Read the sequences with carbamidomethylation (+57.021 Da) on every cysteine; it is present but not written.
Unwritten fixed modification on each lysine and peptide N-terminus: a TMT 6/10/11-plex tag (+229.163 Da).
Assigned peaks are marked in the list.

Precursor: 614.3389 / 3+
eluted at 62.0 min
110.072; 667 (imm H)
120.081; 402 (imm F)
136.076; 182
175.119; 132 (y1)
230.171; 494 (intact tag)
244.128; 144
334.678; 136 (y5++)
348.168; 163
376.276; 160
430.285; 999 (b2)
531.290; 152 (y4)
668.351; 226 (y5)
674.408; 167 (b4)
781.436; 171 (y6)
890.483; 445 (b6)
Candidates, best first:
* SLPFTDAVIHEVQR: very strong, 99%
Elemental formula: C80[13C]4H134N21[15N]O24; Theoretical neutral mass: 1840.0046 Da; Error: -5.3 ppm; Intensity explained: 86%; Cleavages seen: 7 of 13; Neutral mass: 1839.995 Da; Order not fixed by the main ion series: S1-L2, P3-F4, T5-D6, A7-V8, E11-Q13

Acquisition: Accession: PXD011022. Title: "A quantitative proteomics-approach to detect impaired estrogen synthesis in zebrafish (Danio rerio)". The sample derives from Danio rerio. Enzyme used for proteolysis: trypsin. Mass spectrometer used: Q Exactive.